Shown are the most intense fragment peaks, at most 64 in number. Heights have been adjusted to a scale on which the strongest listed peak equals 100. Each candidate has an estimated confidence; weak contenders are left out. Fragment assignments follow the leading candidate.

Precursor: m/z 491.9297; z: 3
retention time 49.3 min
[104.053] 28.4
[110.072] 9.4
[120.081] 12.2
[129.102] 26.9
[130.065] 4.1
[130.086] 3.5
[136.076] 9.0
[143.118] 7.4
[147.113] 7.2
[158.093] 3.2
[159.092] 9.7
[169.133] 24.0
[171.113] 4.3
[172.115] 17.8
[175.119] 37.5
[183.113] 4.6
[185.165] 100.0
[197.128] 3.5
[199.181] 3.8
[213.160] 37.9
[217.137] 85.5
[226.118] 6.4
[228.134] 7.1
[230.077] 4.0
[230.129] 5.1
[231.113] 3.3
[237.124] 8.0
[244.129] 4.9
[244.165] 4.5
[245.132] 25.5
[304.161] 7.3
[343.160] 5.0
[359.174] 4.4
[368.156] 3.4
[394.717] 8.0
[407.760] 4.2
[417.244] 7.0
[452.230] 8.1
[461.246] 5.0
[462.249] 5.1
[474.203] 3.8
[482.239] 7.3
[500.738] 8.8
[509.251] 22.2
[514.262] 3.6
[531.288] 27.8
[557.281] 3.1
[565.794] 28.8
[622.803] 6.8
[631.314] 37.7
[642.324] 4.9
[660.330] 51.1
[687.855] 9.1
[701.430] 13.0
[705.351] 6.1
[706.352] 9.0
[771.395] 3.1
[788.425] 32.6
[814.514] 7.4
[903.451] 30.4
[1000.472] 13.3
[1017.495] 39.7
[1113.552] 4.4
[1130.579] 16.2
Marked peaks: y(1) at 175.12 | y(2) at 304.16 | y(3) at 417.24 | y(4) at 531.29 | y(5) at 660.33 | y(6) at 788.43 | y(6)^2+ at 394.72 | y(7) at 903.45 | y(7)^2+ at 452.23 | y(8) at 1017.50 | y(8)^2+ at 509.25 | y(9) at 1130.58 | y(9)^2+ at 565.79 | y(10)^2+ at 631.31 | y(11)^2+ at 687.86 | b(2) at 213.16 | y(1)-NH3 at 158.09 | y(4)-NH3 at 514.26 | y(5)-H2O at 642.32 | y(6)-NH3 at 771.40 | y(8)-NH3 at 1000.47 | y(8)-NH3^2+ at 500.74 | y(9)-NH3 at 1113.55 | y(9)-NH3^2+ at 557.28 | y(10)-NH3^2+ at 622.80 | a(2) at 185.17 | int. LM-CO at 217.14 | int. LN at 228.13 | int. ND at 230.08 | int. DK at 244.13 | int. LM at 245.13 | int. LND at 343.16 | int. MLN at 359.17 | int. MLND at 474.20 | Imm-M at 104.05
ID: VLMLNDKENLER (confidence 0.99)
Modified residues: none
Mass error: +1.1 ppm
Intensity explained: 75%
Backbone bonds with an ion: 11 of 11
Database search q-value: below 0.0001
Source protein: Glycogen debranching enzyme (agla, A0A8C4DB78)
Protein's organism: Dicentrarchus labrax
Neutral mass: 1472.767 Da
Residues the ladder does not order: none

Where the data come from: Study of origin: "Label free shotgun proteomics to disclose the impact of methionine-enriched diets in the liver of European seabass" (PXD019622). The sample comes from Dicentrarchus labrax. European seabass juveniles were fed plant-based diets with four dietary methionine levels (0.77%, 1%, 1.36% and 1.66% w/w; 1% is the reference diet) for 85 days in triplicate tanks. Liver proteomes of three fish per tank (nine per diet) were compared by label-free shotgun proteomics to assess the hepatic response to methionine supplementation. The sample: material: liver; time: 85 days of feeding. The proteins underwent trypsin digestion. Note that the instrument was Q Exactive.